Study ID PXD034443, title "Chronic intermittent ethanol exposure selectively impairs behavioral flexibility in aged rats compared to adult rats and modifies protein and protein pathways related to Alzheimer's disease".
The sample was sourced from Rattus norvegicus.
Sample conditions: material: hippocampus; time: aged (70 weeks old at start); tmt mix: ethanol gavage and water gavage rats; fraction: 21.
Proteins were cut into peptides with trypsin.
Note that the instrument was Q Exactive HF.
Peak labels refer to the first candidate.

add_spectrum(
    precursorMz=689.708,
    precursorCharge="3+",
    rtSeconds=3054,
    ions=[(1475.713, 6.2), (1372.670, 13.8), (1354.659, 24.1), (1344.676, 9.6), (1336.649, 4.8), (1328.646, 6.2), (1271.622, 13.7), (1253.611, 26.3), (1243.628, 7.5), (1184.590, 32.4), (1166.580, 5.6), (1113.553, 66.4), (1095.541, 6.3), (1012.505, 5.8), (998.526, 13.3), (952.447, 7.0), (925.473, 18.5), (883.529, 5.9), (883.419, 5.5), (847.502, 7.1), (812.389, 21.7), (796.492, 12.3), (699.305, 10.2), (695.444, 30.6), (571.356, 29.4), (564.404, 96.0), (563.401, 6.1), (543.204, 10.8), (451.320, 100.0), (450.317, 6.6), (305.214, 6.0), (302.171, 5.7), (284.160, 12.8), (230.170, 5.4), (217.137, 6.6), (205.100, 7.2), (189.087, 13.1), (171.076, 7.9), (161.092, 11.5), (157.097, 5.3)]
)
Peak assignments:
| m/z | ion |
|---|---|
| 451.320 | y1 |
| 564.404 | y2 |
| 695.444 | y3 |
| 796.492 | y4 |
| 883.529 | y5 |
| 189.087 | b2 |
| 302.171 | b3 |
| 571.356 | b5 |
| 998.526 | b10 |
| 1113.553 | b11 |
| 1184.590 | b12 |
| 1271.622 | b13 |
| 1372.670 | b14 |
| 171.076 | b2-18 |
| 284.160 | b3-18 |
| 1095.541 | b11-18 |
| 1166.580 | b12-18 |
| 1253.611 | b13-18 |
| 1354.659 | b14-18 |
| 161.092 | a2 |
| 1243.628 | a13 |
| 1344.676 | a14 |
| 543.204 | PGGSED internal |
| 305.214 | intact tag |
Interpretation: TSILRPGGSEDASTMLK(tmtpro)
Match confidence: confident
Share of listed intensity explained: 81% | Cleavages seen: 10 of 16 | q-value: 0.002 | From protein: Thimet oligopeptidase (Thop1, P24155) | Measured neutral mass: 2066.102 Da | Residues whose order the peaks leave open: T1-S2, L4-R5, P6-E10